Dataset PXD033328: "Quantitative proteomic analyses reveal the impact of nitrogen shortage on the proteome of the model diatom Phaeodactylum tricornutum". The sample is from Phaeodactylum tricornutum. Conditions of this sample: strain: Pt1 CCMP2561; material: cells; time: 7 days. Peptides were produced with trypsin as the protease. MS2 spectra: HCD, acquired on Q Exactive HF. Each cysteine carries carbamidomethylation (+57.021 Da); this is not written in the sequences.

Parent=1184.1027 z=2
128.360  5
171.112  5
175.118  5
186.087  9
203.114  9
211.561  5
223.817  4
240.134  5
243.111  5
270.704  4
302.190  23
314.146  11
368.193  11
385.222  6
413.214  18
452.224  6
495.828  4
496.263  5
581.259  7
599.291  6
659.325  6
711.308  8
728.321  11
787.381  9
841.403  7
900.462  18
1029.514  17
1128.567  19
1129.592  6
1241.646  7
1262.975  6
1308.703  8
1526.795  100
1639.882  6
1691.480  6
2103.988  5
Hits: {"AGGQVGEEIPTSIVEIQNQNQR": 0.99}
Modified residues: none
Chemical formula: C98H163N31O37
Calculated monoisotopic mass: 2366.1826 Da
Matched intensity: 68%
Bonds covered: 12 of 21
Protein: Nucleoprotein TPR/MLP1 domain-containing protein (PHATRDRAFT_35556, B7FZR5)
Location: 477-498
Organism: Phaeodactylum tricornutum
Observed mass: 2366.191 Da
Matched peaks:
1526.795 y13
1128.567 y9
900.462 y7
413.214 b5
1029.514 y8
314.146 b4
728.321 b8
787.381 y6
186.087 b3
581.259 b7-H2O
1241.646 y10
841.403 b9
452.224 b6-H2O
385.222 a5
1639.882 y14
659.325 y5
175.118 y1
243.111 int. QN